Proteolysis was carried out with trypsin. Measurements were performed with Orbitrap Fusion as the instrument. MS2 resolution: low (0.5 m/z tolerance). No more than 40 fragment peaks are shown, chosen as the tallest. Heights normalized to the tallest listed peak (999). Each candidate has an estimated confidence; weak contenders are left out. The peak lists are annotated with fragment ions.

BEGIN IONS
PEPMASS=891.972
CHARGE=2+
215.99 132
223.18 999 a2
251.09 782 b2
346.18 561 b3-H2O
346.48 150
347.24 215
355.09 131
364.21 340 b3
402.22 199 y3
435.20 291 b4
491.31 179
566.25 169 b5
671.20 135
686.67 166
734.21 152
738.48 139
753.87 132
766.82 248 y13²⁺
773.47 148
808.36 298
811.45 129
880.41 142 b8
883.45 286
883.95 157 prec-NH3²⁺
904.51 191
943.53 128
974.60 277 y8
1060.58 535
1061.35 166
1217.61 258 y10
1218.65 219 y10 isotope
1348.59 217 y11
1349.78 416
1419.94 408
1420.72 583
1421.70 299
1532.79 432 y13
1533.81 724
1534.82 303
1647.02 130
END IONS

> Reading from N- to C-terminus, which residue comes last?
R (arginine).

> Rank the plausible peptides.
HLLAMNEAIC[+57.0215]IDKVR (almost certain)

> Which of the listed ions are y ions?
y3, y8, y10, y11 and y13.

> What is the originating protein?
Beta-glucosidase 21 (BGLU21, Q9C525), residues 447 to 461 (not unique: other genes encoding it, 4).

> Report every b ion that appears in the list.
b2, b3, b4, b5 and b8.

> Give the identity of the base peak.
That peak, m/z 223.18, is a2: the first 2 residues (HL), charge 1+, minus CO.